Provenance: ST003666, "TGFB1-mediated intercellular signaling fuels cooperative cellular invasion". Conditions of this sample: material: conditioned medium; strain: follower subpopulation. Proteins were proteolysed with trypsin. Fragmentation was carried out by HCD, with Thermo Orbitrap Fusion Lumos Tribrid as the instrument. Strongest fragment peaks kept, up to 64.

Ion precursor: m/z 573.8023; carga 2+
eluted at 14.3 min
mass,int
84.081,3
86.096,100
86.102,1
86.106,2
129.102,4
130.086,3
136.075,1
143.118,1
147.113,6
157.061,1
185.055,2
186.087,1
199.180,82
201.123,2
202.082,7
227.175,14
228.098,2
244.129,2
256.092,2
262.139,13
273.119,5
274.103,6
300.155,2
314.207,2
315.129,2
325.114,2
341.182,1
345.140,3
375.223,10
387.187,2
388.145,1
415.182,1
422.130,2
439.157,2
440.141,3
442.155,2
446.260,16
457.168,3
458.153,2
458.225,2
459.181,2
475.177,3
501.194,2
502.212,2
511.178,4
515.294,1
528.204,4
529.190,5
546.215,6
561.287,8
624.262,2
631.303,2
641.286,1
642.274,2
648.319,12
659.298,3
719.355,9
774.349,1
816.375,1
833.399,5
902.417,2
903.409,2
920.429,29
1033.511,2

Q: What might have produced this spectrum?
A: LISNASDALDK
Confidence in the match: secure, 99%
Could also be: none

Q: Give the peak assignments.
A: 147.11 is y1 +K, 262.14 is y2 +D, 375.22 is y3 +L, 446.26 is y4 +A, 561.29 is y5 +D, 648.32 is y6 +S, 719.36 is y7 +A, 833.40 is y8 +N, 920.43 is y9 +S, 1033.51 is y10 +I, 227.18 is b2 +LI, 314.21 is b3 +S, 129.10 is y1-H2O, 130.09 is y1-NH3, 244.13 is y2-H2O, 816.38 is y8-NH3, 902.42 is y9-H2O, 903.41 is y9-NH3, 199.18 is a2, 186.09 is int NA, 201.12 is int IS, 202.08 is int SN, 256.09 is int ASD-H2O, 273.12 is int SNA, 274.10 is int ASD, 300.16 is int DAL, 345.14 is int ASDA, 387.19 is int SDAL, 388.15 is int NASD, 415.18 is int DALD, 84.08 is imm K-NH3, 86.10 is imm L/I

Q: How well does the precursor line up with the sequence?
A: Compared with the calculated m/z (573.8037), the error amounts to -2.4 ppm.

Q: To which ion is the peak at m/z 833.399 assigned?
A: The peak at m/z 833.399 belongs to y8, i.e. the last 8 residues (NASDALDK), charge 1+.

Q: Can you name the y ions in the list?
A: y1, y2, y3, y4, y5, y6, y7, y8, y9 and y10.

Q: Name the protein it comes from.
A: Endoplasmin (HSP90B1, P14625), residues 104 to 114; it is shared, with other genes numbering 4.